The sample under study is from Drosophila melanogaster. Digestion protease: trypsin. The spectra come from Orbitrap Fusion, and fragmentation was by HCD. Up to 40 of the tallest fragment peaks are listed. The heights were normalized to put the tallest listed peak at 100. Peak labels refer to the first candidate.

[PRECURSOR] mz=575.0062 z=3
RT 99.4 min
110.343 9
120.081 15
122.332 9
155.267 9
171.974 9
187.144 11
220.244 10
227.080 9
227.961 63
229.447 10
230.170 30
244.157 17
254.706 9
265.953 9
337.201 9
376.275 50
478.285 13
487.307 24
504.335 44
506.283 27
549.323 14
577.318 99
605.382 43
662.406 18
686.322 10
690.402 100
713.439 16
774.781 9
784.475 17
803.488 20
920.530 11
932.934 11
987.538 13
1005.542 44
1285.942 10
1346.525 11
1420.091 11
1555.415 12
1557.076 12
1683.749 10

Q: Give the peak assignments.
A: 376.275: y1 +K(+229.16) | 504.335: y2 +Q | 605.382: y3 +T | 920.530: y6 +SDL | 506.283: b2 +(+229.16)-FE | 577.318: b3 +A | 690.402: b4 +L | 803.488: b5 +I | 1005.542: b7 +SD | 487.307: y2-NH3 | 244.157: y2-NH3^2 | 987.538: b7-H2O | 478.285: a2 | 549.323: a3 | 662.406: a4 | 120.081: imm. F | 230.170: tag ion

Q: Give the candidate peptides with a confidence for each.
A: (+229.16)-FEALISDLTQK(+229.16)
Posterior probability: 99%

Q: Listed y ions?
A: y1, y2, y3 and y6.